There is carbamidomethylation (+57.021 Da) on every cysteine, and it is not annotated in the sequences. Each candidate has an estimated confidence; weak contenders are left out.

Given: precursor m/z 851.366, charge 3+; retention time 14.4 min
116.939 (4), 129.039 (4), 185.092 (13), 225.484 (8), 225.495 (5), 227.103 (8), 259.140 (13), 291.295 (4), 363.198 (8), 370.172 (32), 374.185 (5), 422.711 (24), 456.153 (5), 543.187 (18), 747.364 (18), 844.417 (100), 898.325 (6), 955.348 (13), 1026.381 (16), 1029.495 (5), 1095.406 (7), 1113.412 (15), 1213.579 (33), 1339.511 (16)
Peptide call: [+42.0106]-M[+15.9949]EHSPEEGASPEPSGQPPATDSTR
How sure: 90%
Theoretical neutral mass: 2551.0769 Da
Source protein: Extended synaptotagmin-1 (Esyt1, Q3U7R1)
Residues: 1-24
Taxon: Mus musculus
Precursor neutral mass: 2551.076 Da
Order not shown by the fragments: M1-H3, P5-E7, P11-E12, P13-S14, G15-Q16, P18-D21, S22-R24
Assigned peaks:
116.939 4 n/a
129.039 4 n/a
185.092 13 internal SP
225.484 8 n/a
225.495 5 n/a
227.103 8 internal PE
259.140 13 y2-NH3
291.295 4 n/a
363.198 8 y3
370.172 32 internal PSGQ
374.185 5 y7++
422.711 24 y8++
456.153 5 b3
543.187 18 b4
747.364 18 y7
844.417 100 y8
898.325 6 b7
955.348 13 b8
1026.381 16 b9
1029.495 5 y10
1095.406 7 b10-H2O
1113.412 15 b10
1213.579 33 y12
1339.511 16 b12

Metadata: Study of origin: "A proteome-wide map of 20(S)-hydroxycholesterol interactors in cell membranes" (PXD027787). The sample analysed here came from Mus musculus. Sample details: strain: NIH3T3; material: cell lysate; extract: biotinylated 20(S)-hydroxycholesterol probe pulldown. Proteolysis was carried out with trypsin. Fragmentation: HCD.